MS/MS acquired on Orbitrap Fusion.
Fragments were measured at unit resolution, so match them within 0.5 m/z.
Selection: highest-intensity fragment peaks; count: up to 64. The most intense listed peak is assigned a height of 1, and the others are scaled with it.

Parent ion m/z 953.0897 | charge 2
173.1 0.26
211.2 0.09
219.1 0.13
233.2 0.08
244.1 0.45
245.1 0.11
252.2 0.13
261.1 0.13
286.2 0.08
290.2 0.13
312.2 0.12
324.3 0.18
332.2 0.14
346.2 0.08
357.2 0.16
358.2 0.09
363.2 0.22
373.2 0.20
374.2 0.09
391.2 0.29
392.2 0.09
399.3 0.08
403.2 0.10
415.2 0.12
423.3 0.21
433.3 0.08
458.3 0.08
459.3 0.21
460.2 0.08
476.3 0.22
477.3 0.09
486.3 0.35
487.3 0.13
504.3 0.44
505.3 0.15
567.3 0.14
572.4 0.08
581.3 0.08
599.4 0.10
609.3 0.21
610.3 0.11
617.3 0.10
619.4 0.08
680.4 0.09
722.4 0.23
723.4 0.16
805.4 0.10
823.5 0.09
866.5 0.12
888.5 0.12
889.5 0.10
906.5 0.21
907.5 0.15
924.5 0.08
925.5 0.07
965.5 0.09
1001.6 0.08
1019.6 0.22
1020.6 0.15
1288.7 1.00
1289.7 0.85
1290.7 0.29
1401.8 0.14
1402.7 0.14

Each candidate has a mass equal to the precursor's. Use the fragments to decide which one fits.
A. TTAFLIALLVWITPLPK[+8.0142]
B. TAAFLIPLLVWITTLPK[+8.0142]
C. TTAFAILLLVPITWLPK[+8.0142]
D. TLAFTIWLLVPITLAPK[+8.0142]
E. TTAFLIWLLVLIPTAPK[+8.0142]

Best fit: B
Matched ions (b and y): 1 for A, 12 for B, 1 for C, 4 for D and 2 for E.

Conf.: high
Peak annotations: b2 at 173.1 | b3 at 244.1 | y2 at 252.2 | a4 at 363.2 | b4-H2O at 373.2 | b4 at 391.2 | b4 13C at 392.2 | a5 at 476.3 | b5-H2O at 486.3 | b5-H2O 13C at 487.3 | b5 at 504.3 | b5 13C at 505.3 | y5 at 567.3 | b6-H2O at 599.4 | b6 at 617.3 | y6 at 680.4 | y7 at 866.5 | y8 at 965.5 | y11 at 1288.7 | y11 13C at 1289.7 | y12 at 1401.8 | y12 13C at 1402.7